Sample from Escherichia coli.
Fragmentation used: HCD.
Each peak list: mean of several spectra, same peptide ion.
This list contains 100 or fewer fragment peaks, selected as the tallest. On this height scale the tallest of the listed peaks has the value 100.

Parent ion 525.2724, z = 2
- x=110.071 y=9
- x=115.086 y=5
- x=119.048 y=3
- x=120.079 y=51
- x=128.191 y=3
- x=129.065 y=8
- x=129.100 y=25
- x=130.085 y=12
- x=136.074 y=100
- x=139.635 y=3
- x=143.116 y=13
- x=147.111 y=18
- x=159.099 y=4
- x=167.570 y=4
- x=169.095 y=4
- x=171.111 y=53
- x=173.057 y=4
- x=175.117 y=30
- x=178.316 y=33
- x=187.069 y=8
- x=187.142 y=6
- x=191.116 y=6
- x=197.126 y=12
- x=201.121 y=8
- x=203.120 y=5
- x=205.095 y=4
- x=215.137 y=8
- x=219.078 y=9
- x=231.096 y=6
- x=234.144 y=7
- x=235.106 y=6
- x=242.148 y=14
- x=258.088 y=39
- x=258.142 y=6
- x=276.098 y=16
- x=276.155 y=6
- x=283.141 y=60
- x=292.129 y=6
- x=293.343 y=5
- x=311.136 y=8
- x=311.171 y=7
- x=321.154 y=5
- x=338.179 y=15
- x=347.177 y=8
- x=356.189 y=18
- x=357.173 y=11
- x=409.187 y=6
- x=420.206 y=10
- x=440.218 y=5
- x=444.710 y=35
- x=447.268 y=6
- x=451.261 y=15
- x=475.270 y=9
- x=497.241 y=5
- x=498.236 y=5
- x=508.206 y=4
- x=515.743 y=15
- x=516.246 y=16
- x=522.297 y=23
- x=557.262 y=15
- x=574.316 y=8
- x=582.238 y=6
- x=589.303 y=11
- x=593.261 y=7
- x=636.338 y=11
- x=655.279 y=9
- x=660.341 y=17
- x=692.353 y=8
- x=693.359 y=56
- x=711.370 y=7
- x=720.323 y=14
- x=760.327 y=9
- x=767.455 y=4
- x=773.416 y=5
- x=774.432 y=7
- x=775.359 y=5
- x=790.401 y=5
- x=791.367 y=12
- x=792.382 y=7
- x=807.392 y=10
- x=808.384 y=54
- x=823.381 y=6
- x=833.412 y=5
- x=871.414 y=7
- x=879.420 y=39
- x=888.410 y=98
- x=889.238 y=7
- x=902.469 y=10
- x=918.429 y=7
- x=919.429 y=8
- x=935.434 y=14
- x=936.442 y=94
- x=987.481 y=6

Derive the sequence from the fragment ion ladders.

The precursor's neutral mass is 1048.530 Da, given m/z 525.2724 and charge 2+.

In the y series, reading runs from the C-terminus and begins at water plus a proton (19.018):
y1 175.117: +156.099 = R
y2 338.179: +163.062 = possibly Y
y3 451.261: +113.082 = L/I
y4 522.297: +71.036 = A
y5 636.338: +114.041 = N
y6 693.359: +57.021 = G
y7 808.384: +115.025 = D
y8 879.420: +71.036 = A
y9 936.442: +57.022 = G
Interval from the last y ion to the full peptide (MH+): 113.10 = L/I

Stepping through the b ions from the N-terminus, beginning from a proton (1.007):
b2 171.111: +170.104 = tentatively A + V, or G + L/I, order unknown
b3 242.148: +71.037 = A
b4 357.173: +115.025 = D

What the steps support is LGADGNAL{163.062}R; they leave the rest open. L = Leu or Ile.

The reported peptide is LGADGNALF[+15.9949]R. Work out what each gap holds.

- F[+15.9949]: calculated 163.063, observed 163.062
Peptide mass: 1048.530 Da (calculated).

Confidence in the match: secure, 99%
Fragment assignments: y9 at 936.442, y6 at 693.359, y7 at 808.384, b2 at 171.111, F immonium at 120.079, y8 at 879.420, y1 at 175.117, y4 at 522.297, internal GNAL at 356.189, y3 at 451.261, y2 at 338.179, b3 at 242.148, a2 at 143.116, b4 at 357.173, y5 at 636.338, y9-H2O 13C at 919.429, y9-H2O at 918.429, y8++ at 440.218, y2-NH3 at 321.154